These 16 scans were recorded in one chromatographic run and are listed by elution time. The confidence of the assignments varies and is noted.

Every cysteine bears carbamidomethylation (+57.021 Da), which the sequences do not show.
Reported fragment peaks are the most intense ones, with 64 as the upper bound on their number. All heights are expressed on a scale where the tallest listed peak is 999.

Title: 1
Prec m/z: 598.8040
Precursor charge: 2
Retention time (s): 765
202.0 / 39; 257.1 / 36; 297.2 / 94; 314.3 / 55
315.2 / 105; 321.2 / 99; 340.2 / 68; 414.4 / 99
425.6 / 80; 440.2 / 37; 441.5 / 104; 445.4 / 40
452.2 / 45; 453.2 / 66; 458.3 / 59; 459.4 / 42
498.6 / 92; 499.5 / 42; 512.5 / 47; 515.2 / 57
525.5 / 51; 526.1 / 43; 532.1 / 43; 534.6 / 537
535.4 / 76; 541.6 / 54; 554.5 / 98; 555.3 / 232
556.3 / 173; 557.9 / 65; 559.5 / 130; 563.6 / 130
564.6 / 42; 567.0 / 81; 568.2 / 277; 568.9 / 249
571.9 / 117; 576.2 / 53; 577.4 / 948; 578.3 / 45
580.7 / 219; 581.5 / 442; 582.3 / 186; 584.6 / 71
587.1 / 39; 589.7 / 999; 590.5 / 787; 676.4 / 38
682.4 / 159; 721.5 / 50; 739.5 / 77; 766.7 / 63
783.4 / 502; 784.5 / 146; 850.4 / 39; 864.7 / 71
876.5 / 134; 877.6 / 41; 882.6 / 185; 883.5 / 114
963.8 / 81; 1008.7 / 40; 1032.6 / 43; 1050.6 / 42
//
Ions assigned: 321.2 y3 +SSK; 458.3 y4 +H; 682.4 y6 +SH; 783.4 y7 +T; 882.6 y8 +V; 498.6 y9++ +L; 202.0 b2 +(+43.01)-GT; 315.2 b3 +L; 414.4 b4 +V; 739.5 b7 +TSH; 876.5 b8 +H; 1050.6 b10 +SS; 440.2 y4-H2O; 577.4 y5-H2O; 297.2 b3-H2O; 721.5 b7-H2O; 1032.6 b10-H2O; 589.7 precursor-H2O++; 784.5 y7 iso1; 877.6 b8 iso1; 883.5 y8 iso1
First choice: (+43.01)-GTLVTSHHSSK
Confidence: favoured

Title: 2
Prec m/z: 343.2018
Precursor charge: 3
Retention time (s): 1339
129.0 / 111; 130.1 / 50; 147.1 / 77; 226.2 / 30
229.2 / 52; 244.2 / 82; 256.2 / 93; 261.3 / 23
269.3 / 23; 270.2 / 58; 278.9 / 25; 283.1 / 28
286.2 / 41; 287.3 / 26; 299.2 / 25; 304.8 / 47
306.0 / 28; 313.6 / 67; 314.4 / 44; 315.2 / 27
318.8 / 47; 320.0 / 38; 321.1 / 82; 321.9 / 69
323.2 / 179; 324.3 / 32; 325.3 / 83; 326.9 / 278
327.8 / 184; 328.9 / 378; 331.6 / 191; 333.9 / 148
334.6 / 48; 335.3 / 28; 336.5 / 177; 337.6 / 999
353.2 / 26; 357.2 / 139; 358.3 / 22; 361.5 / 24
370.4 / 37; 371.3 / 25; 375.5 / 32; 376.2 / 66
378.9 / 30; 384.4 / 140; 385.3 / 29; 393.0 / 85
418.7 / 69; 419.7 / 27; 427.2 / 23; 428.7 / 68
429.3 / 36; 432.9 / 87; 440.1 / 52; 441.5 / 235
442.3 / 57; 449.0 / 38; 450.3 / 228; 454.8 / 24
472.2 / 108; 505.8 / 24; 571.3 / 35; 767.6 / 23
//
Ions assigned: 147.1 y1 +K; 244.2 y2 +P; 357.2 y3 +L; 472.2 y4 +D; 571.3 y5 +V; 428.7 y7++ +RE; 393.0 b6++; 441.5 b7++ +P; 129.0 y1-H2O; 226.2 y2-H2O; 337.6 precursor-H2O+++; 358.3 y3 iso1
First choice: (+43.01)-KREVDLPK
Confidence: favoured
Not ruled out: K(+43.01)REVDLPK (outside chance)
The fragments leave the site open.

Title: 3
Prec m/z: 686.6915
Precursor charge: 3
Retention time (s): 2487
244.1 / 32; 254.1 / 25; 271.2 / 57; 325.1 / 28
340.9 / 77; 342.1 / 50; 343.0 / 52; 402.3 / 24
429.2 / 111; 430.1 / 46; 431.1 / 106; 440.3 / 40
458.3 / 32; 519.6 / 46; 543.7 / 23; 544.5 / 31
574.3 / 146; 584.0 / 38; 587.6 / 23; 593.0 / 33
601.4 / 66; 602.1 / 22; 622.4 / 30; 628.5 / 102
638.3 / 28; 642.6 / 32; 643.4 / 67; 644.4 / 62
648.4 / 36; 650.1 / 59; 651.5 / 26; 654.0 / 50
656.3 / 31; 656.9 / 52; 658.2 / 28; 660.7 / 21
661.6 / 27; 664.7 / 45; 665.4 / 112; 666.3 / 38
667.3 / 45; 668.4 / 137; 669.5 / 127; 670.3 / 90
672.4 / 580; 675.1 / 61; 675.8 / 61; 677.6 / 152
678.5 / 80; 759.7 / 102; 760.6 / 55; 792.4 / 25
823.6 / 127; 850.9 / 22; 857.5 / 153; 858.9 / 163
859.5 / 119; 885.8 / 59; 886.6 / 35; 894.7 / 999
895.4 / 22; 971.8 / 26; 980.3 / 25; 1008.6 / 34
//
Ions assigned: 574.3 y5; 857.5 y8 +PGE; 429.2 y8++; 628.5 y11++ +RQN; 759.7 y13++ +YV; 823.6 y14++ +Q; 858.9 y15++ +A; 894.7 y16++ +A; 544.5 b9++; 601.4 b10++ +N
First choice: (+43.01)-VKAAQYVRQNPGEVCPAK
Confidence: favoured
Not ruled out: VK(+43.01)AAQYVRQNPGEVCPAK (outside chance)
The fragments leave the site open.

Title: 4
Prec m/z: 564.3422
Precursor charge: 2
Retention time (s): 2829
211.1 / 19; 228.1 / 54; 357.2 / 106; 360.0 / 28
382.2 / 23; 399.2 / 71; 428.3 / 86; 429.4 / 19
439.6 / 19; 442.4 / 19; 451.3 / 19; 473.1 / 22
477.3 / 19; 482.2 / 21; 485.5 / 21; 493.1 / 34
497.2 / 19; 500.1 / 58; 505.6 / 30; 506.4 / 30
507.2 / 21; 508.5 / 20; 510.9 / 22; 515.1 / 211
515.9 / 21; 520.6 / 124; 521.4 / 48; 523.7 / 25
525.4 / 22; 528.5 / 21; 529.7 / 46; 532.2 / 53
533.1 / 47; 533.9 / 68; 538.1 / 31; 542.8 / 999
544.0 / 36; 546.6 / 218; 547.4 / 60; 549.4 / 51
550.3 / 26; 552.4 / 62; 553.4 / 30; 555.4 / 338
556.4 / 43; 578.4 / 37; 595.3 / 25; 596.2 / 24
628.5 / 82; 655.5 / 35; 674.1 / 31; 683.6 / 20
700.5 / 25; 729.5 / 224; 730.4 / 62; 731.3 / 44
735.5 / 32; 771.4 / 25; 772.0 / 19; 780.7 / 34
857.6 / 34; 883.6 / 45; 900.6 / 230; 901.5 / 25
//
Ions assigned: 357.2 y3 +PLK; 428.3 y4 +A; 628.5 y6 +IS; 729.5 y7 +T; 900.6 y8 +K(+43.01); 515.1 y9++ +Q; 228.1 b2 +VQ; 399.2 b3 +K(+43.01); 700.5 b6 +TIS; 771.4 b7 +A; 211.1 b2-NH3; 382.2 b3-NH3; 482.2 b4-H2O; 595.3 b5-H2O; 555.4 precursor-H2O++; 429.4 y4 iso1; 730.4 y7 iso1; 901.5 y8 iso1
First choice: VQK(+43.01)TISAPLK
Confidence: probable
Not ruled out: (+43.01)-VQKTISAPLK (outside chance)
The fragments leave the site open.

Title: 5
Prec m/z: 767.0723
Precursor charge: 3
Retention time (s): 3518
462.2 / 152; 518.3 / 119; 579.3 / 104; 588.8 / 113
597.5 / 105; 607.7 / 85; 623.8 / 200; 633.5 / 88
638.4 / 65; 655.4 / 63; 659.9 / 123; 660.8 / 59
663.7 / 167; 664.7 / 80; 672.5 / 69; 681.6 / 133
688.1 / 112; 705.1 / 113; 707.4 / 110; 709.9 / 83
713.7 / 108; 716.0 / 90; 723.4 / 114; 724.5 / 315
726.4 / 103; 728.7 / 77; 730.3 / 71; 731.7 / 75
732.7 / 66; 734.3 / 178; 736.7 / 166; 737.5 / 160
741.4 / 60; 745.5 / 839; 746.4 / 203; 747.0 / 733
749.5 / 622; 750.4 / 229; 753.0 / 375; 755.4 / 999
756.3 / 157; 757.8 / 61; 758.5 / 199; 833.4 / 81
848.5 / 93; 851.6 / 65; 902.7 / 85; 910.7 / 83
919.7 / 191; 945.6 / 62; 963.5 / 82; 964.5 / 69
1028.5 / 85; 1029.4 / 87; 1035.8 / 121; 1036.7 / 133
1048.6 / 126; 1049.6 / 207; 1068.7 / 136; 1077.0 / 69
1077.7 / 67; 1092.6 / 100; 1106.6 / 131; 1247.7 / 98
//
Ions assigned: 462.2 y4; 633.5 y5 +K(+43.01); 734.3 y6 +T; 848.5 y7 +N; 1049.6 y9 +SN; 1106.6 y10 +G; 655.4 b6; 851.6 b8 +PV; 1035.8 b10 +IA; 518.3 b10++; 1092.6 b11 +G; 597.5 b12++ +T; 726.4 b15++ +GSN; 919.7 b18++ +NTK(+43.01); 945.6 y8-NH3; 638.4 b6-NH3; 910.7 b18-H2O++
First choice: EVNGRVPVIAGTGSNNTK(+43.01)DSIK
Confidence: probable

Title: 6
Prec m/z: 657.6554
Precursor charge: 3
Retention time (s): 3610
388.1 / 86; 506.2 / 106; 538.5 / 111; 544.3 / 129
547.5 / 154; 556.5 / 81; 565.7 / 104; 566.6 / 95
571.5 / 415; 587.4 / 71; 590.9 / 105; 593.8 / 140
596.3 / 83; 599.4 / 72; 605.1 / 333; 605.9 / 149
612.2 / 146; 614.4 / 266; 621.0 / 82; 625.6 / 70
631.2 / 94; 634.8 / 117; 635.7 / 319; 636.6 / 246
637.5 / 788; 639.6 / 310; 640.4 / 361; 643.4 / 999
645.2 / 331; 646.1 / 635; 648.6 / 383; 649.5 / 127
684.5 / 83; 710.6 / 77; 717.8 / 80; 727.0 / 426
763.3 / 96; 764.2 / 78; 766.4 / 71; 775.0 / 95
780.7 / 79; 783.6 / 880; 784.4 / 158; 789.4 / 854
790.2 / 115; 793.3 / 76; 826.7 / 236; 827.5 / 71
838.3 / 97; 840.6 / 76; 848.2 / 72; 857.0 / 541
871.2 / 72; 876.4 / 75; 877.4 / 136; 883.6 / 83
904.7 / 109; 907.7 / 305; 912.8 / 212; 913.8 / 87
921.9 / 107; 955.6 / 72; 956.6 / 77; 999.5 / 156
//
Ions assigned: 593.8 y10++; 727.0 y12++ +EH; 783.6 y13++ +I; 857.0 y14++ +F; 907.7 y15++ +T; 571.5 b9++; 547.5 b13+++; 912.8 b15++ +AN; 388.1 b3-H2O; 631.2 b5-NH3
First choice: (+43.01)-NTFIEHNEINRMPANK
Confidence: favoured

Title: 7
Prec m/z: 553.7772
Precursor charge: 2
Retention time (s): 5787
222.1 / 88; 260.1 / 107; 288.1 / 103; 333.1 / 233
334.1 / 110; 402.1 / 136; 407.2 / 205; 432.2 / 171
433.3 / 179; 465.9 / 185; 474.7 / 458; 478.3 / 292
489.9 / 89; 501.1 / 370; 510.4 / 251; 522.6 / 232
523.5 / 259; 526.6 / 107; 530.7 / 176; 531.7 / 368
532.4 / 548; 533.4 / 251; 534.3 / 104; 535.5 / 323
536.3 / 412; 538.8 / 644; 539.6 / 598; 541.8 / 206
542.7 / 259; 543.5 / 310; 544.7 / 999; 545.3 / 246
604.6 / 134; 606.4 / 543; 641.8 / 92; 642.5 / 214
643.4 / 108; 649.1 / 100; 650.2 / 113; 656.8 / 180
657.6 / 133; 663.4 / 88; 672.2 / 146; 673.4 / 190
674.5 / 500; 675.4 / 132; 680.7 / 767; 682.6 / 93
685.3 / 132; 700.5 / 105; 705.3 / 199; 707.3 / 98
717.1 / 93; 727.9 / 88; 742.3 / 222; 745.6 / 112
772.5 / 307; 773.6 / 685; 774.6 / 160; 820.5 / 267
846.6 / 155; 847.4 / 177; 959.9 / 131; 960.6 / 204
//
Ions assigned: 260.1 y2 +LK; 407.2 y3 +F; 478.3 y4 +A; 606.4 y5 +Q; 705.3 y6 +V; 820.5 y7 +D; 474.7 y8++ +Q; 402.1 b3 +(+43.01)-DQD; 501.1 b4 +V; 700.5 b6 +QA; 847.4 b7 +F; 960.6 b8 +L; 544.7 precursor-H2O++
First choice: (+43.01)-DQDVQAFLK
Confidence: probable

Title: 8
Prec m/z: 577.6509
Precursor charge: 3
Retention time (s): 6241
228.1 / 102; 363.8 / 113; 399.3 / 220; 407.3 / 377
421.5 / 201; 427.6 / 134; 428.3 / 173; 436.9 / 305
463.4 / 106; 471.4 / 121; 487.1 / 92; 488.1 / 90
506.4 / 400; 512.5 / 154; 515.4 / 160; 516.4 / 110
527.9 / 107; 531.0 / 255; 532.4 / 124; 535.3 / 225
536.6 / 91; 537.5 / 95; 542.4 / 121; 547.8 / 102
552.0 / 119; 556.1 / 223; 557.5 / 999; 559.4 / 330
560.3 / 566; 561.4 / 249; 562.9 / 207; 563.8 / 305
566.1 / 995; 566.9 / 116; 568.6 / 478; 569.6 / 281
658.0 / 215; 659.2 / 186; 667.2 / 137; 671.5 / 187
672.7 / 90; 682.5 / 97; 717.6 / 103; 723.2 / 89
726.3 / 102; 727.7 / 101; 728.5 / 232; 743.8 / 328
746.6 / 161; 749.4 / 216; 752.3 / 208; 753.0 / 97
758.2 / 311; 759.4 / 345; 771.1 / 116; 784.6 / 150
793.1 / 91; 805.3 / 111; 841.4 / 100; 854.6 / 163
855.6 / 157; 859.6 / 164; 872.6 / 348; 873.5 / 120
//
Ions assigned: 557.5 y5; 671.5 y6 +N; 872.6 y8 +NS; 436.9 y8++; 667.2 y12++; 228.1 b2 +NL; 399.3 b3 +K(+43.01); 512.5 b4 +I; 746.6 b6 +FS; 859.6 b7 +L; 531.0 b9++ +NS; 793.1 b14++; 728.5 b6-H2O; 873.5 y8 iso1
First choice: NLK(+43.01)IFSLNSNPELAK
Confidence: uncertain
Not ruled out: (+43.01)-NLKIFSLNSNPELAK (outside chance)
The fragments leave the site open.

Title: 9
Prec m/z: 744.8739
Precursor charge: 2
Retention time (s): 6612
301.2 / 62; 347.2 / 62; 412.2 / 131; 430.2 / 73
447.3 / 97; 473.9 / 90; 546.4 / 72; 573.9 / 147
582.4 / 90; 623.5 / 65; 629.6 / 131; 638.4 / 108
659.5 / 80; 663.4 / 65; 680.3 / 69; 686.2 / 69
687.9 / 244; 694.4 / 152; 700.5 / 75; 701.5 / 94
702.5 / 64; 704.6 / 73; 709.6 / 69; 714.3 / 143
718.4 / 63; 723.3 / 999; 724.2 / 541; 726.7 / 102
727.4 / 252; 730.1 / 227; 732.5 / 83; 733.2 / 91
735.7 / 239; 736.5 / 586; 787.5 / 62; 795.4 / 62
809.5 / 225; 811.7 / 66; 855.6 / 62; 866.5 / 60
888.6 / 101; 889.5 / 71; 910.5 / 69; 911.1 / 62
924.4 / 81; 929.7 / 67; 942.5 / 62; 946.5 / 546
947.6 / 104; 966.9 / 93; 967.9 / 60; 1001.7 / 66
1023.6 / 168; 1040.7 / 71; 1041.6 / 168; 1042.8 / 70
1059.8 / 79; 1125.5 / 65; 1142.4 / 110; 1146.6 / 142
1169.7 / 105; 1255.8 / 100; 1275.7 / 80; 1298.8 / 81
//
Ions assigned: 347.2 y3 +LSK; 623.5 y5 +FE; 694.4 y6 +A; 809.5 y7 +D; 946.5 y8 +H; 473.9 y8++; 1146.6 y10 +SL; 573.9 y10++; 1275.7 y11 +E; 638.4 y11++; 687.9 y12++ +V; 430.2 b4; 680.3 b6 +LH; 795.4 b7 +D; 866.5 b8 +A; 1142.4 b10 +FE; 1255.8 b11 +L; 1041.6 y9-H2O; 412.2 b4-H2O; 1125.5 b10-NH3; 735.7 precursor-H2O++; 947.6 y8 iso1; 1042.8 y9-H2O iso1
First choice: (+43.01)-AVESLHDAFELSK
Confidence: probable

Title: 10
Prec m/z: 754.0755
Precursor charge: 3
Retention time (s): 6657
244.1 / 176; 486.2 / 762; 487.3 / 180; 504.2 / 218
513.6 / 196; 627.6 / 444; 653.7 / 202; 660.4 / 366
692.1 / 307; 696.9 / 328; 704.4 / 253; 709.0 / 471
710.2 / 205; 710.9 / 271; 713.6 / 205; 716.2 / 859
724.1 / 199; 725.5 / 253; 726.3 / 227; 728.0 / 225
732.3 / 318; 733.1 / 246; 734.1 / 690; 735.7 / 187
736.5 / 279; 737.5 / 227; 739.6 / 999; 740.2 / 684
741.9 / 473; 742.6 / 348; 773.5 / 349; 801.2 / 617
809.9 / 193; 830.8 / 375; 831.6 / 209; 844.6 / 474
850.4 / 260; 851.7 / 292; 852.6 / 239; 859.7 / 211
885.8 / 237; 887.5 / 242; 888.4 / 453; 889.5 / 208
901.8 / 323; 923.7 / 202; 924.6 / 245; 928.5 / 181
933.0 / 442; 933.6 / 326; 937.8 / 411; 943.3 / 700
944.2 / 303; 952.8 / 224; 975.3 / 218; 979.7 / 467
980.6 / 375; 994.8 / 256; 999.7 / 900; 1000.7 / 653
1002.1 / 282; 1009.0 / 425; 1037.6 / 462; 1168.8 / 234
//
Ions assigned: 660.4 y6; 773.5 y7 +I; 696.9 y12++; 809.9 y14++ +VQ; 859.7 y15++ +V; 933.0 y16++ +F; 716.2 y19+++ +PAI; 627.6 b11++; 709.0 b12++ +Y; 801.2 b14++ +AI; 735.7 b13-H2O++; 713.6 a7; 844.6 y8 or b15++
First choice: (+43.01)-APAIFVVQNNRYAISTPVEK
Confidence: favoured

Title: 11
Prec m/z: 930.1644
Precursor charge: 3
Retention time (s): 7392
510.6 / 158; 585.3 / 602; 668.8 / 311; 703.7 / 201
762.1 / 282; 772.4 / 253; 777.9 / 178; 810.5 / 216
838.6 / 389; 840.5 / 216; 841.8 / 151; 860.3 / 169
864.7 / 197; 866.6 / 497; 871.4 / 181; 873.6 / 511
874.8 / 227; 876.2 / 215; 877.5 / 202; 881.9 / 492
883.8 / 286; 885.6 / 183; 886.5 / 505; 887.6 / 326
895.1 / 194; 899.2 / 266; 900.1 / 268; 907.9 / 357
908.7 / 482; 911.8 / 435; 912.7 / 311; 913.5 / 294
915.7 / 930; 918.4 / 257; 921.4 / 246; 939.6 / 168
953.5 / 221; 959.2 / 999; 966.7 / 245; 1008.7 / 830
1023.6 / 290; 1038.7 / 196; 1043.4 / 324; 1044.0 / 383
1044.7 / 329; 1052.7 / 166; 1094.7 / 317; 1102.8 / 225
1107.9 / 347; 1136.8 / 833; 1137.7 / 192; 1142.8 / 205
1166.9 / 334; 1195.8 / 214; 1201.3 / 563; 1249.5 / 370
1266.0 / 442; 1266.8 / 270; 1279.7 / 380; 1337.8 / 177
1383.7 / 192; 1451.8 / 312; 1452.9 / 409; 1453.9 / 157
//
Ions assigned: 966.7 y8; 1023.6 y9 +G; 1094.7 y10 +A; 1195.8 y11 +T; 703.7 y13++ +PL; 873.6 y16++ +PDQ; 1383.7 b12; 883.8 b16++; 864.7 y16-H2O++
First choice: (+43.01)-THTKGIAYQPDQPLTAGPFTITFLK
Confidence: outside chance
Not ruled out: THTK(+43.01)GIAYQPDQPLTAGPFTITFLK (outside chance)
The fragments leave the site open.

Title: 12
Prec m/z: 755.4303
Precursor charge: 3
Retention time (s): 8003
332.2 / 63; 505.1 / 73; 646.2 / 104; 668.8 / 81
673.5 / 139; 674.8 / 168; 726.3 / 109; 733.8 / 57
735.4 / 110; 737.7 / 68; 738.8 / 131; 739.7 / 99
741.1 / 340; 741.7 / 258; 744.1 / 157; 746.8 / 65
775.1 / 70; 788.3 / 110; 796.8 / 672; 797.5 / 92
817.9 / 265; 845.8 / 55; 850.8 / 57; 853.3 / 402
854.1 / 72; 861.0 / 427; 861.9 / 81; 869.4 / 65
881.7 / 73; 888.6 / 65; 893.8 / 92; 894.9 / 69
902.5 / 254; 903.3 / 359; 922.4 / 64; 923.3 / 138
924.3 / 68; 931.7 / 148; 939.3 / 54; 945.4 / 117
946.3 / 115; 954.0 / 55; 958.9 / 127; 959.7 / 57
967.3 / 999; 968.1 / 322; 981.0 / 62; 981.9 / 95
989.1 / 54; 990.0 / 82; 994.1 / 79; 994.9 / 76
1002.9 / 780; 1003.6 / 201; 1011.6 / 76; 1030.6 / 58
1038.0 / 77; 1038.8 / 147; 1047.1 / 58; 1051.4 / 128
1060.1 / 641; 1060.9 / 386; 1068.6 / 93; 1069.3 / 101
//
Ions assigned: 332.2 y3 +ANK; 673.5 y6 +LVE; 788.3 y7 +D; 1030.6 y9 +LE; 738.8 b13++; 796.8 b14++ +D; 853.3 b15++ +L; 902.5 b16++ +V; 967.3 b17++ +E; 1002.9 b18++ +A; 1060.1 b19++ +N; 674.8 b12++ or y18+++
First choice: (+43.01)-TVPNARVARLILEDLVEANK
Confidence: favoured

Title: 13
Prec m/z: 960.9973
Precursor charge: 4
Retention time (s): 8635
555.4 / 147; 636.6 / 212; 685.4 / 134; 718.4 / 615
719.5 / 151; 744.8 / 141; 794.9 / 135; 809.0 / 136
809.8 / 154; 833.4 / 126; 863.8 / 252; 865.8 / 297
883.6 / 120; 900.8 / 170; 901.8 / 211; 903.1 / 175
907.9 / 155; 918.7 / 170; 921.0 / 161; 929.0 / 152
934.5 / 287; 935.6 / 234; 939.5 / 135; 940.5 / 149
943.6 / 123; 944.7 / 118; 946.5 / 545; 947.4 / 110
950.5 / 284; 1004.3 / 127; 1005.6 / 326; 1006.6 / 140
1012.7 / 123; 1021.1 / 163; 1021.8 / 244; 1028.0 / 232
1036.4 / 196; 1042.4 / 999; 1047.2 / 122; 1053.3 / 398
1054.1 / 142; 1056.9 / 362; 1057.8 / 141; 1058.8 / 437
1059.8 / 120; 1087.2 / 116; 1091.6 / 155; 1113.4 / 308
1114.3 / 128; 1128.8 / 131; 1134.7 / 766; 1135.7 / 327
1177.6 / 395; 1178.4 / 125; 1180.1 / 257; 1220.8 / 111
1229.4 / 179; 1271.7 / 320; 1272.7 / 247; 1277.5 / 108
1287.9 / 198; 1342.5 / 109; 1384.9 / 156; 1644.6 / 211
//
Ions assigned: 555.4 y5; 718.4 y6 +Y; 833.4 y7 +D; 934.5 y8 +T; 1005.6 y9 +A; 1134.7 y10 +E; 1271.7 y11 +H; 1384.9 y12 +I; 921.0 y16++; 1021.1 y18++ +VT; 1056.9 y19++ +A; 1113.4 y20++ +L; 1177.6 y21++ +E; 1287.9 y23++ +GY; 1053.3 y28+++; 1091.6 y29+++ +D; 685.4 b6; 809.0 b14++; 865.8 b15++ +L; 950.5 b17++ +AV; 1058.8 b19++ +TD; 1229.4 b22++ +IEV; 946.5 b25+++ +IHE; 719.5 y6 iso1; 1006.6 y9 iso1; 1135.7 y10 iso1; 1272.7 y11 iso1
First choice: (+43.01)-GIVKEDERSPLGYELAVTDIEVIHEATDYPITPK
Confidence: uncertain
Not ruled out: GIVK(+43.01)EDERSPLGYELAVTDIEVIHEATDYPITPK (outside chance)
The fragments leave the site open.

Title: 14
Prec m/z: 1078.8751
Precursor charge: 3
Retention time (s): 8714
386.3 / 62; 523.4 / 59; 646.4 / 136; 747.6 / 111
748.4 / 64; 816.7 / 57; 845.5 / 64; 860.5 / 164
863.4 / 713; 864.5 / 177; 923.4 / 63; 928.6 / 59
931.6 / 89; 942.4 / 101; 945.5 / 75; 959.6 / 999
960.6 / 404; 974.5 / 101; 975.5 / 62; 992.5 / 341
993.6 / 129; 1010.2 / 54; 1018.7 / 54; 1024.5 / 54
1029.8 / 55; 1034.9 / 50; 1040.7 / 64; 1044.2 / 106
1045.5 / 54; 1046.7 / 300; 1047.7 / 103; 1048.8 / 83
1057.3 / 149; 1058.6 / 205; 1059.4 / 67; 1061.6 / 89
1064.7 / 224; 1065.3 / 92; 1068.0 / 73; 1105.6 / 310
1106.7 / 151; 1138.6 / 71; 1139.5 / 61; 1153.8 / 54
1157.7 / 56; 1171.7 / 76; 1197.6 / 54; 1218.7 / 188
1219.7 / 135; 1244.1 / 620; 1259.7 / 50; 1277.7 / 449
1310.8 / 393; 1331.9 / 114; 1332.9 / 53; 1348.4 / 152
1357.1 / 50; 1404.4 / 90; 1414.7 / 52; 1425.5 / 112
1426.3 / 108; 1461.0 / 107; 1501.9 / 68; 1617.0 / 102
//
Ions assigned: 386.3 y4; 523.4 y5 +H; 863.4 y8 +PNE; 992.5 y9 +E; 1105.6 y10 +L; 1218.7 y11 +L; 1331.9 y12 +L; 1461.0 y13 +E; 1138.6 y21++; 646.4 b4; 747.6 b5 +T; 860.5 b6 +L; 959.6 b7 +V; 1501.9 b12; 1617.0 b13 +D; 1425.5 b24++; 845.5 y8-H2O; 974.5 y9-H2O; 1018.7 a8; 931.6 y17++ or a7; 1046.7 b8 or y19++; 864.5 y8 iso1; 960.6 b7 iso1; 993.6 y9 iso1; 1106.7 y10 iso1; 1219.7 y11 iso1; 1332.9 y12 iso1
First choice: (+43.01)-FRWITLVSPDDQDGTELLLEPNEHPAAK
Confidence: favoured

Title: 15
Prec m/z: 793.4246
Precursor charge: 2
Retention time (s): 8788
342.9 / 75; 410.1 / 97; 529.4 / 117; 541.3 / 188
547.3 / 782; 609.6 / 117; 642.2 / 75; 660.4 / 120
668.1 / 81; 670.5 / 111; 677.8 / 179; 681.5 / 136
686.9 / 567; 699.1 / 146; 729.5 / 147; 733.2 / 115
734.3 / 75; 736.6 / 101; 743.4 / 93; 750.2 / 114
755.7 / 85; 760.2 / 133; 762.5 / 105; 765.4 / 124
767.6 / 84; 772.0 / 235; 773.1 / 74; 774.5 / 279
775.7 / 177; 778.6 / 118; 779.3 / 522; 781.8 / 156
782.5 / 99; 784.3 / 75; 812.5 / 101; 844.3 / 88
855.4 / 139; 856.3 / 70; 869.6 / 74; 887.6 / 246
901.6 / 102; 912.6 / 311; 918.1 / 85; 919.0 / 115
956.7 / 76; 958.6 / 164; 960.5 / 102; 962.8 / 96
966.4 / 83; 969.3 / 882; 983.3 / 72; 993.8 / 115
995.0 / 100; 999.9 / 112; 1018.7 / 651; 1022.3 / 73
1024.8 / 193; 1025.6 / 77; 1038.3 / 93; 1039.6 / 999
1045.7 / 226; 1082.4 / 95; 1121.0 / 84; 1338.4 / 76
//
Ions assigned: 547.3 y5; 660.4 y6 +L; 774.5 y7 +N; 887.6 y8 +I; 958.6 y9 +A; 1045.7 y10 +S; 686.9 y13++ +PVM; 743.4 y14++ +L; 410.1 b4; 541.3 b5 +M; 812.5 b8 +SAI; 1039.6 b10 +NL; 869.6 y8-H2O
First choice: (+43.01)-GLPVMSAINLPAMTK
Confidence: probable

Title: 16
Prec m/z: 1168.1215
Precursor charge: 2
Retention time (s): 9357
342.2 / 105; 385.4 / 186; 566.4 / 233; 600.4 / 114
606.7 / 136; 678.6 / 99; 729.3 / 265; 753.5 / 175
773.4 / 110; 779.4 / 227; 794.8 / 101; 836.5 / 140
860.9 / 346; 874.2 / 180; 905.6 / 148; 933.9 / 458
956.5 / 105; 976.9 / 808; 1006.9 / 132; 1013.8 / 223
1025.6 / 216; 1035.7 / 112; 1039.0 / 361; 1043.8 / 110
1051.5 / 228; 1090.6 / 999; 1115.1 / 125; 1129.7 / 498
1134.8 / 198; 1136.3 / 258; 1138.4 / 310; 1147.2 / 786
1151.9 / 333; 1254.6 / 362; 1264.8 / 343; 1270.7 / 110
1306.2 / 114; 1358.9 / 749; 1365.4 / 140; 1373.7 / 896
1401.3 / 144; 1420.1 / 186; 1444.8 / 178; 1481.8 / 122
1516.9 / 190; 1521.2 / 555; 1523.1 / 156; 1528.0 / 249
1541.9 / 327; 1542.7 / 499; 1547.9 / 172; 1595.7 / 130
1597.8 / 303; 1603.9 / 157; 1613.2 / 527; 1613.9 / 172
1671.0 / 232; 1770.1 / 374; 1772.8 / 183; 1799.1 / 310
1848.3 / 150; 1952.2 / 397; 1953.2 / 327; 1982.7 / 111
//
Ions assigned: 566.4 y6; 1134.8 y11; 1541.9 y14 +PYF; 1613.2 y15 +A; 1952.2 y18 +PEL; 976.9 y18++; 794.8 b8; 1770.1 b16; 1444.8 y13 or b13; 1953.2 y18 iso1
First choice: (+43.01)-LAGVPELAPYFNEIVISGAFGK
Confidence: outside chance

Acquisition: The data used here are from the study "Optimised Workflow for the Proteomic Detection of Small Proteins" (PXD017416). Organism of origin: Bacillus subtilis subsp. subtilis str. 168. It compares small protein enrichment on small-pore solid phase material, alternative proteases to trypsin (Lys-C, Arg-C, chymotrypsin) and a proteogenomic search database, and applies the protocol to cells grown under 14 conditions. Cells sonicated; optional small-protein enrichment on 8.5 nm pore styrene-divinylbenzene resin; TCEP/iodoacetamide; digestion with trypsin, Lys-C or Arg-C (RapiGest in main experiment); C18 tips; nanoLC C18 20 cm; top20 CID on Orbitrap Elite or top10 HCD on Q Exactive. Sample details: strain: 168 trp+; material: cells; extract: Lys-C digest; method: LTQ Orbitrap Elite, CID. The digestion used trypsin. Spectra were acquired by CID fragmentation. Expect fragment mass errors of up to 0.5 m/z.